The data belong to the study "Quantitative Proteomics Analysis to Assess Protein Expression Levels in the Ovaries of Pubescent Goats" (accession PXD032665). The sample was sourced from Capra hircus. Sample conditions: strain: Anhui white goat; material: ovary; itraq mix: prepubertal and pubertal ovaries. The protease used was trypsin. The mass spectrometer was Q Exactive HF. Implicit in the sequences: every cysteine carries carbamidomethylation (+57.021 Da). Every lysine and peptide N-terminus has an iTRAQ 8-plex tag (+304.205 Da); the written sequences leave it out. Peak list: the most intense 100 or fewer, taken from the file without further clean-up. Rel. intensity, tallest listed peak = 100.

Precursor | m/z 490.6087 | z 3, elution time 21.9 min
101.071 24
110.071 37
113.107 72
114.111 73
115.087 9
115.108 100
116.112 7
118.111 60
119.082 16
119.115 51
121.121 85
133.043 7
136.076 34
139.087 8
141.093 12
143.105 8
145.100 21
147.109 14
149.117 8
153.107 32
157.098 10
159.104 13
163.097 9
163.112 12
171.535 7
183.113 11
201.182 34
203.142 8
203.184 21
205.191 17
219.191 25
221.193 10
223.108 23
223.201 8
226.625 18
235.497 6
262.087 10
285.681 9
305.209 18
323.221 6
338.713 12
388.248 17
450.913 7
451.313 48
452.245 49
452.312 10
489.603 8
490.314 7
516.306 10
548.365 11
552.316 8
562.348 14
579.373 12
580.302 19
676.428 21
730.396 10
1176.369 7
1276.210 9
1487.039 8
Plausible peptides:
#1 M(ox)QVDPQK [0.98]
Modified residues: oxidation on M1 | Formula: C49[13C]14H108N16[15N]2O19S | Theoretical neutral mass: 1468.8169 Da | Matched intensity: 56% | Species: Capra hircus | Neutral mass: 1468.804 Da
Annotation: 101.071 (Imm-Q); 113.107 (tag reporter); 114.111 (tag reporter); 115.108 (tag reporter); 116.112 (tag reporter); 118.111 (tag reporter); 119.115 (tag reporter); 121.121 (tag reporter); 305.209 (intact tag); 338.713 (y3^2); 451.313 (y1); 452.245 (b1); 516.306 (b2-CH4SO); 552.316 (a2); 562.348 (y2-NH3); 579.373 (y2); 580.302 (b2); 676.428 (y3); 730.396 (b4-CH4SO)